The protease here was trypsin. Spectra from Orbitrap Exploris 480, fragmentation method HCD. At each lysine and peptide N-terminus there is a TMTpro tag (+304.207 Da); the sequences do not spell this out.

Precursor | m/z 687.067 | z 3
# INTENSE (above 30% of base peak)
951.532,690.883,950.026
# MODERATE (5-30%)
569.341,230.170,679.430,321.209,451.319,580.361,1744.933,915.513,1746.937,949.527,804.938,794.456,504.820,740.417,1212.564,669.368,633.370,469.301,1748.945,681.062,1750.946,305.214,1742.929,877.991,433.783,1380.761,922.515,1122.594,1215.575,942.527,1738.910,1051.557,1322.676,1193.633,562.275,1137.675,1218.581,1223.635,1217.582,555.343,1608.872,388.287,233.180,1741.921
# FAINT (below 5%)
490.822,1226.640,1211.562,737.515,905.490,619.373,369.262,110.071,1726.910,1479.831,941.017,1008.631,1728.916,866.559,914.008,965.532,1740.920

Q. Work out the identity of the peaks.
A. 690.883 = b7++, 569.341 = b5++, 679.430 = y3, 451.319 = y1, 580.361 = y2, 804.938 = b9++, 794.456 = y4, 504.820 = b4++, 740.417 = b8++, 633.370 = b6++, 469.301 = b3++, 681.062 = precursor-H2O+++, 305.214 = tag ion, 433.783 = b2++, 1380.761 = b7, 922.515 = y5, 1122.594 = y7, 1051.557 = y6, 1322.676 = y9, 1193.633 = y8, 1137.675 = b5, 1608.872 = b9, 737.515 = b1, 905.490 = y5-NH3, 369.262 = b1++, 1479.831 = b8, 1008.631 = b4, 866.559 = b2

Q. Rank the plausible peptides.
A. KEAAEQDVEK, probability 0.99

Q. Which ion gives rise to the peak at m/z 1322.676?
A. Peak at m/z 1322.676, assigned y9: the last 9 residues (EAAEQDVEK), charge 1+.